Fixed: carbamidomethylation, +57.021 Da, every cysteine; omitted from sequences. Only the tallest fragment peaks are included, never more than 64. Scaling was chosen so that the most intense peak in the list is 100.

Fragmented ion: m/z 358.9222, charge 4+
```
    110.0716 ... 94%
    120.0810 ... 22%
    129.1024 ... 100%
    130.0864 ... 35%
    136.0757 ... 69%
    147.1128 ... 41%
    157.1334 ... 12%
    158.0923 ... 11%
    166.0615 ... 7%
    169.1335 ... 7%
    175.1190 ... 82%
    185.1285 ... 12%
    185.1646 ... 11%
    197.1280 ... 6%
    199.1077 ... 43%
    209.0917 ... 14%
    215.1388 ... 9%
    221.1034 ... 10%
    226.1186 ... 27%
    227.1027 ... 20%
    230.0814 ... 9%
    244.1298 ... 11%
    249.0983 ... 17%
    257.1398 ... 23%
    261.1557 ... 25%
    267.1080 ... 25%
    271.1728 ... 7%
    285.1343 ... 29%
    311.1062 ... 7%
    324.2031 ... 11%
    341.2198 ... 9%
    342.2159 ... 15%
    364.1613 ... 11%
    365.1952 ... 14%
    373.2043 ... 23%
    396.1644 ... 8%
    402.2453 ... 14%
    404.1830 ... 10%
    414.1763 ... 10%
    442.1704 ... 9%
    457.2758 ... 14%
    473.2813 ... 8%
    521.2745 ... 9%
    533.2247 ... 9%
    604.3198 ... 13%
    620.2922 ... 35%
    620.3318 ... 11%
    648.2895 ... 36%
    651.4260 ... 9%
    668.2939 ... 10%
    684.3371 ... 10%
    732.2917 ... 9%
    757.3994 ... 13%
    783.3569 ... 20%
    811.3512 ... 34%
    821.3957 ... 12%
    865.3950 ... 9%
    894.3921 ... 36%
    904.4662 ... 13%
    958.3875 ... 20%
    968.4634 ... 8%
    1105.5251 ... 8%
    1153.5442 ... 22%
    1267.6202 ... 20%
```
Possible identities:
1. TPEHFHYM[Oxidation]LNK - 99%
Modified residues: oxidation on M8 | Chemical formula: C65H93N17O18S | Intensity explained: 52% | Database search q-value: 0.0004 | Order not fixed by the main ion series: T1-P2, M8-L9
Assigned peaks:
110.0716 → imm. H
120.0810 → imm. F
129.1024 → y1-H2O
130.0864 → y1-NH3
136.0757 → imm. Y
147.1128 → y1
199.1077 → b2
244.1298 → y2-NH3
261.1557 → y2
364.1613 → int PEH
396.1644 → int EHF-H2O
414.1763 → int EHF
457.2758 → y4-CH4SO
521.2745 → y4
648.2895 → int PEHFH
684.3371 → y5
757.3994 → y6-CH4SO
811.3512 → int PEHFHY
821.3957 → y6
894.3921 → b7-H2O
904.4662 → y7-CH4SO
968.4634 → y7
1105.5251 → y8
1267.6202 → y10-CH4SO

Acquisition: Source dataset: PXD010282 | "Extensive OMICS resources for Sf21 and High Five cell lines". The study's record names Spodoptera frugiperda and Trichoplusia ni. Experimental condition: strain: Sf21; material: cells; extract: tryptic peptides, high pH reversed-phase prefractionated; method: MaxQuant Andromeda peak list, HCD FTMS. Proteins were subjected to digestion with trypsin. Peaks come from MaxQuant's processed lists, in which most multiply charged fragments are given as 1+.